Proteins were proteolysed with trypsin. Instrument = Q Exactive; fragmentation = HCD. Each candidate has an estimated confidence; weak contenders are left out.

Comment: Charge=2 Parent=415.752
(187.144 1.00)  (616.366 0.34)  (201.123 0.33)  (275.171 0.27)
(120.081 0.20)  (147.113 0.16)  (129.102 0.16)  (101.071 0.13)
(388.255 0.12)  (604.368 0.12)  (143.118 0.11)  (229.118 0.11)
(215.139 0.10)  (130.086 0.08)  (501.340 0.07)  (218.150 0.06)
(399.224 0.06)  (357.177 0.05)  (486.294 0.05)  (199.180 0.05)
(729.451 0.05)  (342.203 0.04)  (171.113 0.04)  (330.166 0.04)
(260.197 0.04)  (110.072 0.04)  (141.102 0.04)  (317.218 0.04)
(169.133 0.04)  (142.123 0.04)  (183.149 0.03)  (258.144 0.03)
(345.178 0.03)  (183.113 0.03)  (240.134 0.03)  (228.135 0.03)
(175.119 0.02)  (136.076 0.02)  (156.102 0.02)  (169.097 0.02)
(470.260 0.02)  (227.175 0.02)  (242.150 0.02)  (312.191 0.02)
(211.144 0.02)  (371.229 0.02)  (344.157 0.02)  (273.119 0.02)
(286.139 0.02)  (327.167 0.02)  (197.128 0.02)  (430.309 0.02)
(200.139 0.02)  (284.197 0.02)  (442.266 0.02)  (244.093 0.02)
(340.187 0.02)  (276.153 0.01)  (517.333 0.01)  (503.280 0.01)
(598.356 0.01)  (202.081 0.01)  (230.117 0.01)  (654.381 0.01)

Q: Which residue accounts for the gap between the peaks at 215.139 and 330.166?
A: The spacing of 115.027 matches aspartate (D), whose residue mass is 115.027.

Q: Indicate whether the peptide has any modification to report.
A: Negative.

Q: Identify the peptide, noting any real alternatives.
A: TLDLIGAK
Probability correct: 99%

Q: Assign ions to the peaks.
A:
y1-H2O 129.102
y1-NH3 130.086
int(IG-CO) 143.118
y1 147.113
int(IG) 171.113
a2 187.144
b2-H2O 197.128
int(LI-CO) 199.180
y2-H2O 200.139
y2-NH3 201.123
b2 215.139
y2 218.150
int(LI) 227.175
int(LD) 229.118
int(IGA) 242.150
y3-NH3 258.144
y3 275.171
int(LIG) 284.197
b3 330.166
int(LDL) 342.203
y4-NH3 371.229
y4 388.255
int(DLIG) 399.224
y5 501.340
y6-H2O 598.356
y6 616.366
y7 729.451